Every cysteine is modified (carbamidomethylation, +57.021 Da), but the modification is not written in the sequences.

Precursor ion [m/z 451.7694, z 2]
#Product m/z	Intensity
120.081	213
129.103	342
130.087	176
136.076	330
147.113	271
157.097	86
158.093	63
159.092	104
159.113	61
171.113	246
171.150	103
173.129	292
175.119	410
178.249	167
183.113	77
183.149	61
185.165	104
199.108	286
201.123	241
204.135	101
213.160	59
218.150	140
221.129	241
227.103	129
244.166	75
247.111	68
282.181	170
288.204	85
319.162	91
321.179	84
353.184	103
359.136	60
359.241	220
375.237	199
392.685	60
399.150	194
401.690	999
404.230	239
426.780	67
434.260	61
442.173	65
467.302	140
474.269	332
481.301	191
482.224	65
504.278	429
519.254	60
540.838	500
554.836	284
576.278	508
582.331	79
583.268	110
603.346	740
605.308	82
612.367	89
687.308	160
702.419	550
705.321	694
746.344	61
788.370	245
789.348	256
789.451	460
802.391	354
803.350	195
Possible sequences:
- LSVVESLR [very high]
Theoretical neutral mass: 901.5233 Da
Precursor error: +1.1 ppm
Matched intensity: 27%
Bond coverage: 7 of 7
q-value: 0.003
Precursor neutral mass: 901.524 Da
Cleavage: one end was not made by the enzyme
Annotation:
  158.093 y1-NH3
  173.129 a2
  175.119 y1
  183.113 b2-H2O
  201.123 b2
  282.181 b3-H2O
  288.204 y2
  375.237 y3
  504.278 y4
  603.346 y5
  702.419 y6
  789.451 y7

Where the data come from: Derived from Moorella thermoacetica ATCC 39073. Recorded for this sample: strain: ATCC 39073. The digestion used trypsin. Fragmentation: HCD; instrument: Orbitrap Fusion Lumos.